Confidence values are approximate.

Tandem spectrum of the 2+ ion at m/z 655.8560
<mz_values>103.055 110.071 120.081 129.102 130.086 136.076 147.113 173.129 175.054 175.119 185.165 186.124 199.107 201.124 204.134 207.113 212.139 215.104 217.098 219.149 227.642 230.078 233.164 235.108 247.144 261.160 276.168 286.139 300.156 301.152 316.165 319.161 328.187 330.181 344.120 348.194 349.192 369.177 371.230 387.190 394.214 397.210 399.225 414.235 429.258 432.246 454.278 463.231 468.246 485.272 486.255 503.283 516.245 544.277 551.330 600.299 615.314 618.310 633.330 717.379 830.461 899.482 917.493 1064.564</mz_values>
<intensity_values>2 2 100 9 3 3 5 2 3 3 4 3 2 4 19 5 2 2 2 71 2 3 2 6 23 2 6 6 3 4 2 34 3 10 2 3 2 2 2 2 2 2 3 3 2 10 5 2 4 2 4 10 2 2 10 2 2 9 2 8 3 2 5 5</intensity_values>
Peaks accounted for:
ion	m/z
y1 +K	147.113
y2 +G	204.134
y3 +N[+0.9840]	319.161
y4 +I	432.246
y5 +A	503.283
y6 +D	618.310
y7 +V	717.379
y8 +L	830.461
y9 +S	917.493
y10 +F	1064.564
b2 +FV	247.144
b3 +F	394.214
y1-H2O	129.102
y1-NH3	130.086
y2-H2O	186.124
y3-H2O	301.152
y4-H2O	414.235
y5-NH3	486.255
y6-H2O	600.299
y9-H2O	899.482
b4-H2O	463.231
a2	219.149
int. SL-CO	173.129
int. SL	201.124
int. FS-CO	207.113
int. VD	215.104
int. FS-H2O	217.098
int. FS	235.108
int. VDA	286.139
int. DAI	300.156
int. LVD	328.187
int. FSL-H2O	330.181
int. FSL	348.194
int. LVDA	399.225
immonium F	120.081
Possible sequences:
1. FVFSLVDAIN[+0.9840]GK - 0.99
Modified residues: deamidation on N10 | Calculated mass: 1309.6918 Da | Precursor mass error: +4.3 ppm | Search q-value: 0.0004 | Observed mass: 1309.697 Da | Order not fixed by the main ion series: F1-V2

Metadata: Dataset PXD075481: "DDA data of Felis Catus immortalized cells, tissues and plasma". The material is from Felis catus. Conditions of this sample: material: brain tissue; health: healthy. The enzyme used for digestion was trypsin. The peptide ions were fragmented by HCD; the mass spectrometer was Q Exactive HF.